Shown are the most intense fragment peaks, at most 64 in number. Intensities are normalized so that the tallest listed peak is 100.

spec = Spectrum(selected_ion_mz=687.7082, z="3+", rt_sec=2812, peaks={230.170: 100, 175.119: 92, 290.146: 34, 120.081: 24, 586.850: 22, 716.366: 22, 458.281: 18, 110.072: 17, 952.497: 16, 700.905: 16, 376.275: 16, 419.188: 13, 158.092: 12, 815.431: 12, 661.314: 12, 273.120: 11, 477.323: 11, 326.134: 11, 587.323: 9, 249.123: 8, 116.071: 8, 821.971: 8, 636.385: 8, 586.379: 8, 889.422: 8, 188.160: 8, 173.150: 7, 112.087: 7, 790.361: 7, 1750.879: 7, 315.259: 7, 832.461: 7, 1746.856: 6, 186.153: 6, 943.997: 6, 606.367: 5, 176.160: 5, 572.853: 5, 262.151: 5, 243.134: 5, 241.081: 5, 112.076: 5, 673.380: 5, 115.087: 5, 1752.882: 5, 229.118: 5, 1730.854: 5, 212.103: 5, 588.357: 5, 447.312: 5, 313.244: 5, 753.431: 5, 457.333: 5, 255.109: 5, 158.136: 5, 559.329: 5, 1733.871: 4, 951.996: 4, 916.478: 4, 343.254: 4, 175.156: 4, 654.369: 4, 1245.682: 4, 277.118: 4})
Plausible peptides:
* (+229.16)-K(+100.02)EEVK(+229.16)VEIEEDR 90%
Modifications: a TMT 6/10/11-plex tag on the N-terminus, succinylation on K1 and a TMT 6/10/11-plex tag on K5
Chemical formula: C83[13C]8H151N19[15N]2O32
Mass error: -0.7 ppm
Share of listed intensity explained: 62%
Bond coverage: 10 of 11
Neutral mass: 2060.103 Da
Stretches of unproven order: I8-E9
Annotation: 175.12 [y(1) +R], 290.15 [y(2) +D], 419.19 [y(3) +E], 661.31 [y(5) +IE], 790.36 [y(6) +E], 889.42 [y(7) +V], 673.38 [y(9)²⁺ +VK(+229.16)], 458.28 [b(1) +(+229.16)-K(+100.02)], 587.32 [b(2) +E], 716.37 [b(3) +E], 815.43 [b(4) +V], 586.85 [b(5)²⁺ +K(+229.16)], 636.39 [b(6)²⁺ +V], 700.91 [b(7)²⁺ +E], 821.97 [b(9)²⁺ +IE], 944.00 [b(11)²⁺ +ED], 158.09 [y(1)-NH3], 273.12 [y(2)-NH3], 559.33 [a(2)], 229.12 [internal-EV], 243.13 [internal-EI], 457.33 [internal-VK(+229.16)], 586.38 [internal-EVK(+229.16)], 112.09 [Imm-R-NH3], 230.17 [tag ion]

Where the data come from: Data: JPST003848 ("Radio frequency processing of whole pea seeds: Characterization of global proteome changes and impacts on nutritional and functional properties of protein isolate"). Source species: Lathyrus oleraceus subsp. oleraceus. The protease used was trypsin. MS instrument: Q Exactive | fragmentation: HCD.